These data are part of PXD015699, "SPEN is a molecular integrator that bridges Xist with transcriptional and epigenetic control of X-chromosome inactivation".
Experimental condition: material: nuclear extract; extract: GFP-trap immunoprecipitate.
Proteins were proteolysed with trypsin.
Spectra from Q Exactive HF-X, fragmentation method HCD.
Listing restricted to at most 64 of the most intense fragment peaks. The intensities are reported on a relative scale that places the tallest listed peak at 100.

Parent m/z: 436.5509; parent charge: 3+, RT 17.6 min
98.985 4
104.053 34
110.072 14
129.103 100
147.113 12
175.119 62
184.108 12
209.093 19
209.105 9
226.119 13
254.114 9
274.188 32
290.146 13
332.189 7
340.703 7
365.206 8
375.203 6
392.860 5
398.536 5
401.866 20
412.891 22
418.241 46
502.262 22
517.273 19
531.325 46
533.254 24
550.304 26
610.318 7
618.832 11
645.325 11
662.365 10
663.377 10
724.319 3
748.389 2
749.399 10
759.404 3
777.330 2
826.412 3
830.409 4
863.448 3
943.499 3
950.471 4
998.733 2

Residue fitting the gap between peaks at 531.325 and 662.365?
The gap amounts to 131.040; the matching residue is methionine (M) at residue mass 131.040.

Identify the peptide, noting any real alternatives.
#1 NKDSNSMIKDR: 0.98

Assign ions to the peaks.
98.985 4 unknown
104.053 34 imm. M
110.072 14 unknown
129.103 100 unknown
147.113 12 unknown
175.119 62 y1+
184.108 12 unknown
209.093 19 unknown
209.105 9 unknown
226.119 13 b2-NH3+
254.114 9 unknown
274.188 32 unknown
290.146 13 y2+
332.189 7 unknown
340.703 7 unknown
365.206 8 unknown
375.203 6 y6++
392.860 5 unknown
398.536 5 y10+++
401.866 20 unknown
412.891 22 unknown
418.241 46 y3+
502.262 22 unknown
517.273 19 unknown
531.325 46 y4+
533.254 24 y9++
550.304 26 unknown
610.318 7 unknown
618.832 11 unknown
645.325 11 unknown
662.365 10 y5+
663.377 10 unknown
724.319 3 unknown
748.389 2 unknown
749.399 10 y6+
759.404 3 unknown
777.330 2 unknown
826.412 3 unknown
830.409 4 unknown
863.448 3 y7+
943.499 3 unknown
950.471 4 y8+
998.733 2 unknown